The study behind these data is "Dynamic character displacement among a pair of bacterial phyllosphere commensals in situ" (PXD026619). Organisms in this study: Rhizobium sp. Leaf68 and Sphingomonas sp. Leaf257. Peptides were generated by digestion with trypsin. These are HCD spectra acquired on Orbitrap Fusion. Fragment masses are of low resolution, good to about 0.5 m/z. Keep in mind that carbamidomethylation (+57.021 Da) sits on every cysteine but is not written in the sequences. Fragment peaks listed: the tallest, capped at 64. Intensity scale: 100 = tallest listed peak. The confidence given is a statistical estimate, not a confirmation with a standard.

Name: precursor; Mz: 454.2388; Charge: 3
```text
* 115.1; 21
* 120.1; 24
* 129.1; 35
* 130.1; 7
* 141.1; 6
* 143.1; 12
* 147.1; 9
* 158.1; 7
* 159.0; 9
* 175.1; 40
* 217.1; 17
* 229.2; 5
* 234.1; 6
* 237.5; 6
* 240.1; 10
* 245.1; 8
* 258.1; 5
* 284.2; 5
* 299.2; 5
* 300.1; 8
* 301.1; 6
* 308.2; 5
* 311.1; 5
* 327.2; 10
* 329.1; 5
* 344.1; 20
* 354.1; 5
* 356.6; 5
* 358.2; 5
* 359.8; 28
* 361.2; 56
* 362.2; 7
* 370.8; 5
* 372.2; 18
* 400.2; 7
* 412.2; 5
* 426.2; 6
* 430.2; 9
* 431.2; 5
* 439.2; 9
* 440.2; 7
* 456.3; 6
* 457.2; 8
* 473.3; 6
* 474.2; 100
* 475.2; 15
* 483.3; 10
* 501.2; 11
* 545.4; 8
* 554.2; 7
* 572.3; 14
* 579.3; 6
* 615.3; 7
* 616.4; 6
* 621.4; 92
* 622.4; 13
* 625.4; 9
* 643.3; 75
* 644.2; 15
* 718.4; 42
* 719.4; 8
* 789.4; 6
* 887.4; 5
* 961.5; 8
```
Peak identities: 175.1 [y1 +R], 361.2 [y2 +W], 474.2 [y3 +L], 621.4 [y4 +F], 718.4 [y5 +P], 359.8 [y5(2+)], 789.4 [y6 +A], 961.5 [y8 +GD], 545.4 [y9(2+) +K], 143.1 [b2 +AA], 400.2 [b4 +EK], 229.2 [b5(2+) +G], 572.3 [b6 +D], 643.3 [b7 +A], 370.8 [b8(2+) +P], 887.4 [b9 +F], 501.2 [b10(2+) +L], 158.1 [y1-NH3], 344.1 [y2-NH3], 456.3 [y3-H2O], 439.2 [b5-H2O], 625.4 [b7-H2O], 115.1 [a2], 372.2 [a4], 120.1 [imm F], 159.0 [imm W], 362.2 [y2 13C], 475.2 [y3 13C], 622.4 [y4 13C], 644.2 [b7 13C], 719.4 [y5 13C]
Best match: AAEKGDAPFLWR (firm, 99%)
Formula: C63H93N17O17 | Mass error: +0.8 ppm | Bond coverage: 10 of 11 | Measured neutral mass: 1359.695 Da | Order not fixed by the main ion series: none